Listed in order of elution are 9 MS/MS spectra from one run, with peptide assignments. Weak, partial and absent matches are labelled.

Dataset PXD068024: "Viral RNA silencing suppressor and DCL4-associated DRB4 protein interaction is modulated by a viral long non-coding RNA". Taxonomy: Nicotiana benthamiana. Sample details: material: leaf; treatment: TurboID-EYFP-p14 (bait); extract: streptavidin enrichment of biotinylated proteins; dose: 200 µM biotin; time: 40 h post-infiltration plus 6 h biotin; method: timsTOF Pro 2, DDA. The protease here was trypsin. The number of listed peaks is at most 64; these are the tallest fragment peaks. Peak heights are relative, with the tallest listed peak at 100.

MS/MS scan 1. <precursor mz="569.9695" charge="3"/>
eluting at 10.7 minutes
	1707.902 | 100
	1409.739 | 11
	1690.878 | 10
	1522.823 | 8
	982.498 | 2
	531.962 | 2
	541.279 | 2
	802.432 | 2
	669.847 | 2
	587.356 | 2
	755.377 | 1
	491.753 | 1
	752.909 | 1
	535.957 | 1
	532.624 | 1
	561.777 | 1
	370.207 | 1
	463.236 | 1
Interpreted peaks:
* 587.36 = y5
* 982.50 = y8
* 491.75 = y8(2+)
* 541.28 = y9(2+)
* 669.85 = y11(2+)
* 1409.74 = y12
* 1522.82 = y13
* 531.96 = y14(3+)
* 370.21 = b4
* 752.91 = y13-H2O(2+)
* 1707.90 = p
Candidate sequences:
  NALAEKVEEHQALQK 90%
Modified residues: none
Monoisotopic mass: 1706.8951 Da
Error: -5.0 ppm
Share of listed intensity explained: 88%
Bond coverage: 7 of 14
Precursor neutral mass: 1706.887 Da
Peptide ends: one end was not made by the enzyme

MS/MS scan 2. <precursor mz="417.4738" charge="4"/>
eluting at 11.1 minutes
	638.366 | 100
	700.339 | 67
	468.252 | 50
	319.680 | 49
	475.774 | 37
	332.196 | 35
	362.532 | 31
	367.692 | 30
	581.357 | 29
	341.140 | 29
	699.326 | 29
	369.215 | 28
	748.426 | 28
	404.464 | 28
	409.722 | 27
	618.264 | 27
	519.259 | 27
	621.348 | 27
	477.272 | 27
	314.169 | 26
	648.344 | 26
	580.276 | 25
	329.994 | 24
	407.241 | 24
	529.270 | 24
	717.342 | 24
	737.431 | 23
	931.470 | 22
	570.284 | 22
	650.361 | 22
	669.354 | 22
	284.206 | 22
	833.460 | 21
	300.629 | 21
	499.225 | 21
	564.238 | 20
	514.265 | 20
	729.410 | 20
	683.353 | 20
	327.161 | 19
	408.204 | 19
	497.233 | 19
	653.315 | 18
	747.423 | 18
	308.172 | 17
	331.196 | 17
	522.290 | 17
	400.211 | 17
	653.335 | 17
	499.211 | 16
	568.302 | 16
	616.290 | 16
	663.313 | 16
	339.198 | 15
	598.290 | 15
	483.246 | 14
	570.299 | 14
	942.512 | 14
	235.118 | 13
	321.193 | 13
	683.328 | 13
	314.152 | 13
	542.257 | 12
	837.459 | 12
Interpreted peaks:
* 331.20 = y3
* 468.25 = y4
* 638.37 = y6
* 319.68 = y6(2+)
* 737.43 = y7
* 369.22 = y7(2+)
* 475.77 = y9(2+)
* 529.27 = b5
* 616.29 = b6
* 717.34 = b7
* 314.17 = y3-NH3
* 833.46 = y8-H2O
* 339.20 = b3-H2O
* 598.29 = b6-H2O
* 699.33 = b7-H2O
* 308.17 = int GIH
* 407.24 = int VGIH
Candidate sequences:
  EKVN[Deamidated]GSTVNVGIHPSK 80%
  something unlisted 20%
Precursor neutral mass: 1665.866 Da

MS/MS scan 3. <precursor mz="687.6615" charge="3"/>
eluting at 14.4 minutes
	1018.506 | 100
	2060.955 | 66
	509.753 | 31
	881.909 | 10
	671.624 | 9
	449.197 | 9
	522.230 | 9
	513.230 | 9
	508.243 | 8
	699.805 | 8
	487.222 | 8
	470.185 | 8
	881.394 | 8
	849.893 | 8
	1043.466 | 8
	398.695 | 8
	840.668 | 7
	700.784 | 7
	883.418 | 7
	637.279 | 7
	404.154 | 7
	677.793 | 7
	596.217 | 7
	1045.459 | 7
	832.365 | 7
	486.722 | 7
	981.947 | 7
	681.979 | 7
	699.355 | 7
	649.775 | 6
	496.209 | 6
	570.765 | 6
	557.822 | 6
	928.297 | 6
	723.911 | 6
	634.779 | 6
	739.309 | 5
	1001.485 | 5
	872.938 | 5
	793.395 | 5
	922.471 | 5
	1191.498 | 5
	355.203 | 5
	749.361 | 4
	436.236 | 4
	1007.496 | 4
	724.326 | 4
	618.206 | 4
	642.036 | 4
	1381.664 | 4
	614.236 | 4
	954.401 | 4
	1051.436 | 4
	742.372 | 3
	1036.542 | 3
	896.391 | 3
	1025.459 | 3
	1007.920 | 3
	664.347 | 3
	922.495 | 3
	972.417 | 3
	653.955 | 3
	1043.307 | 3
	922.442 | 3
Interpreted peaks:
* 436.24 = y4
* 664.35 = y6
* 793.40 = y7
* 1018.51 = y9
* 509.75 = y9(2+)
* 872.94 = y16(2+)
* 742.37 = b7
* 972.42 = b9
* 486.72 = b9(2+)
* 1043.47 = b10
* 522.23 = b10(2+)
* 570.77 = b11(2+)
* 634.78 = b12(2+)
* 1001.49 = y9-NH3
* 954.40 = b9-H2O
* 1025.46 = b10-H2O
* 513.23 = b10-H2O(2+)
* 681.98 = p-NH3(3+)
* 2060.96 = p
* 470.19 = int PQED
* 487.22 = b9(2+) isotope
Candidate sequences:
  NN[Deamidated]SKPLSDDAPQEDLTSTK 45%
  N[Deamidated]NSKPLSDDAPQEDLTSTK 40%
Precursor neutral mass: 2059.963 Da

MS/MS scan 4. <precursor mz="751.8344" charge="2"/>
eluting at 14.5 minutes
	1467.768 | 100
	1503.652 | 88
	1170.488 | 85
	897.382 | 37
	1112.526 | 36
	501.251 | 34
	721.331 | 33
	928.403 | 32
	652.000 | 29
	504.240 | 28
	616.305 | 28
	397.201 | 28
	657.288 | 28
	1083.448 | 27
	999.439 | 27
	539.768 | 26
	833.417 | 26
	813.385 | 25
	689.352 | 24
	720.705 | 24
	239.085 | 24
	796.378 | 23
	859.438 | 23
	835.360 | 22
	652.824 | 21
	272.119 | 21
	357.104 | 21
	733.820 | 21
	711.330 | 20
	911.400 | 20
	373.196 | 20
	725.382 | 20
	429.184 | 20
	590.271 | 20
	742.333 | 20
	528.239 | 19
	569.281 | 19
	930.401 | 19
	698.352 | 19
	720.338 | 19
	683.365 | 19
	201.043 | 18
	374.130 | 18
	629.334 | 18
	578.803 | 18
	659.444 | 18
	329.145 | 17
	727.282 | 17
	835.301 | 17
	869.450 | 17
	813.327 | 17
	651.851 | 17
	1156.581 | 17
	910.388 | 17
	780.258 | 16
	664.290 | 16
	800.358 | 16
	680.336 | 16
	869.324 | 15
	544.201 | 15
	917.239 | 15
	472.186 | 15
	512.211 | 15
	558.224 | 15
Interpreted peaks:
* 504.24 = y5
* 272.12 = b3
* 742.33 = b8
* 813.39 = b9
* 928.40 = b10
* 999.44 = b11
* 1112.53 = b12
* 374.13 = y4-NH3
* 910.39 = b10-H2O
Candidate sequences:
  EAALGDANADAINNGS 65%
  something unlisted 35%
Precursor neutral mass: 1501.654 Da

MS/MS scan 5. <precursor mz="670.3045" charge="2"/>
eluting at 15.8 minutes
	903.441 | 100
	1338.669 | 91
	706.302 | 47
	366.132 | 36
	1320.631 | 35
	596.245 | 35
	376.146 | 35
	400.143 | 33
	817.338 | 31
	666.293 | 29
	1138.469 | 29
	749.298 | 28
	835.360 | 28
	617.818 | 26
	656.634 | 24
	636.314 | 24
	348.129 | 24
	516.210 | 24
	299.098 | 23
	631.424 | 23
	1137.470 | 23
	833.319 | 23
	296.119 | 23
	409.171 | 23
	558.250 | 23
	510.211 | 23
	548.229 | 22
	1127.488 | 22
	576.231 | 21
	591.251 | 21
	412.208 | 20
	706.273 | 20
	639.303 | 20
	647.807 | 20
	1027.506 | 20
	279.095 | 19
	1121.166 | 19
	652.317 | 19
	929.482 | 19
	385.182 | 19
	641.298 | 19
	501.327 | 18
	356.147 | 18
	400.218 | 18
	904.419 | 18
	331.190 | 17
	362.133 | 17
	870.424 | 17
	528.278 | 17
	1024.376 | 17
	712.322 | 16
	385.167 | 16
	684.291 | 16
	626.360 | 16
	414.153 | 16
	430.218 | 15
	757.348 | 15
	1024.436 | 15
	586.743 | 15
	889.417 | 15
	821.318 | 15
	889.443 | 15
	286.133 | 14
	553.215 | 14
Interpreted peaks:
* 835.36 = b7
* 1137.47 = b10
* 817.34 = b7-H2O
* 1138.47 = b10 isotope
Candidate sequences:
  YWVVGDN[Deamidated]NSTAL 25%
  something unlisted 75%
Precursor neutral mass: 1338.594 Da

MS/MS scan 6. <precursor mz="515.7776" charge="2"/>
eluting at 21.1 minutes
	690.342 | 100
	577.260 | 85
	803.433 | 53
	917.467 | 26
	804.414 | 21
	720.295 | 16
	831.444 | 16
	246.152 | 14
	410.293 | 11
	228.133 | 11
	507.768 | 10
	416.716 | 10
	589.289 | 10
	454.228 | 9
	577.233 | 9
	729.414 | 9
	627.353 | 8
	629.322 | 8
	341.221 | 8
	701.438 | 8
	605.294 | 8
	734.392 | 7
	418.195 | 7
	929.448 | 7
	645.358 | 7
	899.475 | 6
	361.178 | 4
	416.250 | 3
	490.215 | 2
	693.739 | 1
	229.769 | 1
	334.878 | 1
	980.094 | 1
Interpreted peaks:
* 246.15 = y2
* 361.18 = y3
* 577.26 = y5
* 690.34 = y6
* 803.43 = y7
* 917.47 = y8
* 228.13 = b2
* 341.22 = b3
* 899.48 = y8-H2O
Candidate sequences:
  LNLLSQ[Deamidated]DAR 95%
Modified residues: deamidation on Q6
Monoisotopic mass: 1029.5455 Da
Error: -4.7 ppm
Share of listed intensity explained: 62%
Bond coverage: 6 of 8
Precursor neutral mass: 1029.541 Da

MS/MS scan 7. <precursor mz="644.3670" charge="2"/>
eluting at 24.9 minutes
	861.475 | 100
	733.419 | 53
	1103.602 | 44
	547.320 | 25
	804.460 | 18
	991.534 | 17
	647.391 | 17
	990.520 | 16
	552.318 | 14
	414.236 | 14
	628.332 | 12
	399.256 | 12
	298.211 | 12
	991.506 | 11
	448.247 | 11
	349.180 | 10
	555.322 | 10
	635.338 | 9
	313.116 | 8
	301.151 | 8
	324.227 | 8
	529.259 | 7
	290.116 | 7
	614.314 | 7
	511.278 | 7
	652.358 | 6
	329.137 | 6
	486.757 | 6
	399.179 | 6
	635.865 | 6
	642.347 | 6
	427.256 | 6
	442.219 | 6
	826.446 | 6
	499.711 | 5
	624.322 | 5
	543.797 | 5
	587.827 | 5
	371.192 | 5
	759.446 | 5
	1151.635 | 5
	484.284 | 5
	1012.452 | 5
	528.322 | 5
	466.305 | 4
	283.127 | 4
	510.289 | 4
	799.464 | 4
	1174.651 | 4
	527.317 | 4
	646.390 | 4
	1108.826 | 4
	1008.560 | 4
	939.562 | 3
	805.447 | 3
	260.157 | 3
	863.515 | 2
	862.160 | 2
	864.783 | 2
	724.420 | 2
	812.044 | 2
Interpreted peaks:
* 349.18 = y3
* 448.25 = y4
* 547.32 = y5
* 646.39 = y6
* 733.42 = y7
* 804.46 = y8
* 861.48 = y9
* 990.52 = y10
* 1103.60 = y11
* 1174.65 = y12
* 587.83 = y12(2+)
* 298.21 = b3
* 427.26 = b4
* 484.28 = b5
* 555.32 = b6
* 642.35 = b7
* 939.56 = b10
* 486.76 = y10-H2O(2+)
* 543.80 = y11-NH3(2+)
* 1008.56 = b11-H2O
* 527.32 = a6
* 635.87 = p-NH3(2+)
* 371.19 = int ALEG
Candidate sequences:
  LALEGASVVVSSR 75%
  something unlisted 25%
Precursor neutral mass: 1286.719 Da

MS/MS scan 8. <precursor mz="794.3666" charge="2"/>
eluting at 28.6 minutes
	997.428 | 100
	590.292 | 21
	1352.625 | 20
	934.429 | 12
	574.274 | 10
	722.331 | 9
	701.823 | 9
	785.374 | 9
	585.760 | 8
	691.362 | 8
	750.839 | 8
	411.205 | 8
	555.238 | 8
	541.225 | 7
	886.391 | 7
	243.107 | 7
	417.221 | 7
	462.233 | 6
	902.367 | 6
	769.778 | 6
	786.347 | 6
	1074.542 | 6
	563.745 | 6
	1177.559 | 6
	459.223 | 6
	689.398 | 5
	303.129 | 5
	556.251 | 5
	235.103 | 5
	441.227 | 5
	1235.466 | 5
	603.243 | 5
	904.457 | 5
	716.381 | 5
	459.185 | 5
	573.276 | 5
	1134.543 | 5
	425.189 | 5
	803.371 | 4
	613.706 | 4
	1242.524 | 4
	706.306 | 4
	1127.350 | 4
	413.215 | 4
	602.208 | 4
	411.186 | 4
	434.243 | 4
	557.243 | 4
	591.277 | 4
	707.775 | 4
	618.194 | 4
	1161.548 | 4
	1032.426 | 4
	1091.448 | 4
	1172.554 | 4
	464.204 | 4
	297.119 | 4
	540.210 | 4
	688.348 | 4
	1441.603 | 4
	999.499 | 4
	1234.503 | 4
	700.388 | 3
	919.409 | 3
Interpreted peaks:
* 425.19 = y3
* 785.37 = y6
* 1352.63 = y11
* 462.23 = b4
* 590.29 = b5
* 573.28 = b5-NH3
* 574.27 = b5-NH3 isotope
Candidate sequences:
  AYLNQPDFVNM[Oxidation]MK at M+1 55%
  something unlisted 45%
Precursor neutral mass: 1586.719 Da (M+1 peak)

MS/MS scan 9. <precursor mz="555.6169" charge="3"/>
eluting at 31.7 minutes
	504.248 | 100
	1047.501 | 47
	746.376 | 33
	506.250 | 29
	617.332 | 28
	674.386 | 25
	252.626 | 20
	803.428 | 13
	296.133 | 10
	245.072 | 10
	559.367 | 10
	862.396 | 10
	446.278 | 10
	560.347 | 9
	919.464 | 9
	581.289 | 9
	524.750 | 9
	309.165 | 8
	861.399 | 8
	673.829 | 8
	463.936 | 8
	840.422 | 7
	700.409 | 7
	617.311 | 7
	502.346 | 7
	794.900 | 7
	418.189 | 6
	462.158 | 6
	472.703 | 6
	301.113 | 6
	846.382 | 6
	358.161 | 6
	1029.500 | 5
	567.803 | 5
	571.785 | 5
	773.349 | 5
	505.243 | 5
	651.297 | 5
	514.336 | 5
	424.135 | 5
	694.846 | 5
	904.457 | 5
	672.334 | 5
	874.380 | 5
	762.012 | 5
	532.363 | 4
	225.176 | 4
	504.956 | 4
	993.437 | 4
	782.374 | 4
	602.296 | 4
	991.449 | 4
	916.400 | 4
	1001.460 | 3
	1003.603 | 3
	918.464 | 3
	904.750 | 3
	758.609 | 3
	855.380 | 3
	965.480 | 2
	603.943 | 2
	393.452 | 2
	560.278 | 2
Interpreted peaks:
* 504.25 = y4
* 252.63 = y4(2+)
* 617.33 = y5
* 309.17 = y5(2+)
* 746.38 = y6
* 861.40 = y7
* 446.28 = b4
* 559.37 = b5
* 674.39 = b6
* 803.43 = b7
* 918.46 = b8
* 1047.50 = b9
* 794.90 = y13-H2O(2+)
* 1029.50 = b9-H2O
* 571.79 = b10-H2O(2+)
* 358.16 = int LDE
* 862.40 = y7 isotope
* 919.46 = b8 isotope
Candidate sequences:
  GKLFLDEDELPEMK at M+1 99%
Modified residues: none
Monoisotopic mass: 1662.8175 Da
Share of listed intensity explained: 57%
Bond coverage: 7 of 13
Precursor neutral mass: 1663.829 Da (M+1 peak)